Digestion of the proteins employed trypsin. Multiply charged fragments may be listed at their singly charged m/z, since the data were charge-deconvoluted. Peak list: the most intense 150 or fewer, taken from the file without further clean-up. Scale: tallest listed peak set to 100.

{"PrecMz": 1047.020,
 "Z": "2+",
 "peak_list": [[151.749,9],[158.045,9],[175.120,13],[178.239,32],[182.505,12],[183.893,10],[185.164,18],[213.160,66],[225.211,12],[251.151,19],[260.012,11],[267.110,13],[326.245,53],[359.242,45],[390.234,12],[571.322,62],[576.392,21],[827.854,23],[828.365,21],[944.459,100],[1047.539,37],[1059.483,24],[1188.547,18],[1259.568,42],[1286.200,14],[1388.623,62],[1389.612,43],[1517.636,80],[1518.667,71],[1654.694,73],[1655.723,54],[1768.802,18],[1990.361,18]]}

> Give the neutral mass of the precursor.
The expression (m/z − 1.00728) × 2 evaluates to 2092.025 Da.

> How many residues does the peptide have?
19 residues in total.

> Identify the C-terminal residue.
The residue is arginine (R).

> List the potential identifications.
  LVILHEEAEDGNAMPDLAR | 99%

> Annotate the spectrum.
175.120 is y1 | 359.242 is y3 | 571.322 is y5 | 944.459 is y9 | 1059.483 is y10 | 1188.547 is y11 | 1259.568 is y12 | 1388.623 is y13 | 1517.636 is y14 | 1654.694 is y15 | 827.854 is y15++ | 213.160 is b2 | 326.245 is b3 | 576.392 is b5 | 185.164 is a2 | 251.151 is int. LH | 267.110 is int. HE

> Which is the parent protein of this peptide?
Vinculin (LOC118280713, A0A9R0DJB7, Spodoptera frugiperda), residues 23 to 41; it is shared, with other genes numbering 1.

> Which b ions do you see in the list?
b2, b3 and b5.

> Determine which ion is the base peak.
m/z 944.459 = y9; the last 9 residues (GNAMPDLAR), charge 1+.

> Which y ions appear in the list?
y1, y3, y5, y9, y10, y11, y12, y13, y14 and y15.